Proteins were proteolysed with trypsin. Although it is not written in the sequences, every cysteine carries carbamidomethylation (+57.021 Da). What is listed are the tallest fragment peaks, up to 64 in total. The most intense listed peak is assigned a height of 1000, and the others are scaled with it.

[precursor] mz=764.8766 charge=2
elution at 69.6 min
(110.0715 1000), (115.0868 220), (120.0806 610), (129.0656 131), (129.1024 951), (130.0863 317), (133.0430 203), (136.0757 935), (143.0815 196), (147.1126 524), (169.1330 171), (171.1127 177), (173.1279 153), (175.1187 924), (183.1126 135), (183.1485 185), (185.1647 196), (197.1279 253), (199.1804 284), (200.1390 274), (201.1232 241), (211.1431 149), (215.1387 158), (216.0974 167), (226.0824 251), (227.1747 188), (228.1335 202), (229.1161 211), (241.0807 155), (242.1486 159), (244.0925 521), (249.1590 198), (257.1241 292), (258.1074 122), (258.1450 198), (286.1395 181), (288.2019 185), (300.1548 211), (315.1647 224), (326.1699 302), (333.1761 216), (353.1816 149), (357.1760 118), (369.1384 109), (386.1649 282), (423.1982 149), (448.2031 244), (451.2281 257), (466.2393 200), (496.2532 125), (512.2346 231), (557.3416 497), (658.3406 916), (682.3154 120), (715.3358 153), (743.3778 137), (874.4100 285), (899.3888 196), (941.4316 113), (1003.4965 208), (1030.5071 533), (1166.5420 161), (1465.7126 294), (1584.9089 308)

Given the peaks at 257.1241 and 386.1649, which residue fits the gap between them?
Observed 129.0408, residue mass 129.0426, matched to glutamate (E).

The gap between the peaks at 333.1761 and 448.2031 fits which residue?
The gap amounts to 115.0270; the matching residue is aspartate (D) at residue mass 115.0269.

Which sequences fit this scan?
AANEIGVSEPLDADK - confident

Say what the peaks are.
115.0868 a2; 129.1024 y1-H2O; 130.0863 y1-NH3; 143.0815 b2; 147.1126 y1; 257.1241 b3; 300.1548 EIG internal; 315.1647 y3-H2O; 326.1699 PLD internal; 333.1761 y3; 357.1760 NEI internal; 369.1384 b4-NH3; 386.1649 b4; 448.2031 y4; 512.2346 PLDAD internal; 658.3406 y6; 874.4100 y8; 1030.5071 y10